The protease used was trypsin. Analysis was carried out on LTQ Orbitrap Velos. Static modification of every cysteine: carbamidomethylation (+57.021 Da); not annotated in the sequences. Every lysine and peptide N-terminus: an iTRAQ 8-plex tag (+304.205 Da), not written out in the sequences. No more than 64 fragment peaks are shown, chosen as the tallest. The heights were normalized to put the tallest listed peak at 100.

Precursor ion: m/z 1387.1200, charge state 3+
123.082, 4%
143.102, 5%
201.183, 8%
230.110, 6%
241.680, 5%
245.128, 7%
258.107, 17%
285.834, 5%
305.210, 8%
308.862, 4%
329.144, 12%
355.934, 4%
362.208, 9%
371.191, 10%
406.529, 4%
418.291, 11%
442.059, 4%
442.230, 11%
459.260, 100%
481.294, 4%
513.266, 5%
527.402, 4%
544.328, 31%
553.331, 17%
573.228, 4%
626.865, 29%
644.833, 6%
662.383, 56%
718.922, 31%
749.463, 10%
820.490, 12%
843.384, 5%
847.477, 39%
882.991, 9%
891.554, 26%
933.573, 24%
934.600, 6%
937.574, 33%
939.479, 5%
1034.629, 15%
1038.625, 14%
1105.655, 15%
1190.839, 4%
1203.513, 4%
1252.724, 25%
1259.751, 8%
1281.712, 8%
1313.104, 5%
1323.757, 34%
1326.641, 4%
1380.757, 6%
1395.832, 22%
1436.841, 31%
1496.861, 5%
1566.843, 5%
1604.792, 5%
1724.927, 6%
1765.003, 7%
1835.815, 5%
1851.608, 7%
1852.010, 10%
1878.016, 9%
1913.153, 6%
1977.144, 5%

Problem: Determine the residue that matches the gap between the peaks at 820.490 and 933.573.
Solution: It works out to 113.083, which fits leucine or isoleucine (L/I) (residue mass 113.084).

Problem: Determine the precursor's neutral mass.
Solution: Computed: 4158.338 Da. Method: (m/z − 1.00728) × 3.

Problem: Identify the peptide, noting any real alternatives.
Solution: LAM(+15.99)IAITAFAIQEAIVGTSVVDQTPFLFKPPFV (near certain, 99%)

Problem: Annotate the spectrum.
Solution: 459.260 = y4; 1323.757 = b10; 937.574 = int. PFLFK; 1436.841 = b11; 891.554 = y5; 1252.724 = b9; 933.573 = b6; 1395.832 = y9; 258.107 = int. QE; 1034.629 = b7; 1105.655 = b8; 1038.625 = y6; 820.490 = b5; 329.144 = int. QEA; 418.291 = b1; 442.230 = int. AIQE; 371.191 = int. IQE; 749.463 = b4; 362.208 = y3; 305.210 = tag ion; 1765.003 = b14; 245.128 = int. PF; 1977.144 = b16; 1496.861 = y10